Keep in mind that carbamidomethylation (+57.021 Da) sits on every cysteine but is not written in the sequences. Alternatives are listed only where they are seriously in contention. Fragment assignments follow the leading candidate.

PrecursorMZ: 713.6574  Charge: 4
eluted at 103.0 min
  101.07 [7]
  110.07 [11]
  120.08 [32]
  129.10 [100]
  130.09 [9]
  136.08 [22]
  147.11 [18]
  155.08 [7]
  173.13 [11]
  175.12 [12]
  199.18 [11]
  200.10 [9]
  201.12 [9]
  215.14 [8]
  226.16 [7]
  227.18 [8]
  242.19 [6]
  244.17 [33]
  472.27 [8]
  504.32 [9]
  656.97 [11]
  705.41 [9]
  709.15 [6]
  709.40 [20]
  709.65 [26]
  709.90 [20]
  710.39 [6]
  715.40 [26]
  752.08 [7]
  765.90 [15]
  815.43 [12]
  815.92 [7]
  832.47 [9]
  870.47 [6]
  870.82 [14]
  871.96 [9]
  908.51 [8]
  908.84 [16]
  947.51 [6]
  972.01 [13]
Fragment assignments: 147.11 is y1, 244.17 is y2, 947.51 is y8, 832.47 is y22 3+, 870.82 is y23 3+, 908.51 is y24 3+, 242.19 is b2, 129.10 is y1-H2O, 130.09 is y1-NH3, 226.16 is y2-H2O, 709.15 is parent-H2O 4+, 709.40 is parent-NH3 4+, 101.07 is Q immonium, 110.07 is H immonium, 120.08 is F immonium, 709.65 is parent-NH3 4+ isotope, 709.90 is parent-NH3 4+ 2nd isotope, 908.84 is y24 3+ isotope
Sequence: KLDELLGKDHTQVVSLKDKLEFAPK (90%)
Mods: none; Molecular formula: C129H215N33O39; Error: +5.3 ppm; Explained intensity: 60%; Cleavages seen: 6 of 24; Protein match: Small integral membrane protein 12 (SMIM12, Q96EX1); Protein's organism: Homo sapiens; Residues whose order the peaks leave open: E4-K17, D18-A23

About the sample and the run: Taxon: Homo sapiens. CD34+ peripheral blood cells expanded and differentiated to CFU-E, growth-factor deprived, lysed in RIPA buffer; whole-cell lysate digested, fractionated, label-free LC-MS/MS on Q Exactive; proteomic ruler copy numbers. The sample: strain: primary erythroid progenitor (CFU-E) cells; material: whole cell lysate; clinical group: healthy donor; treatment: unstimulated, growth factor deprived; method: label-free LC-MS/MS, Q Exactive. Proteolytic enzyme: trypsin. Fragmentation by HCD.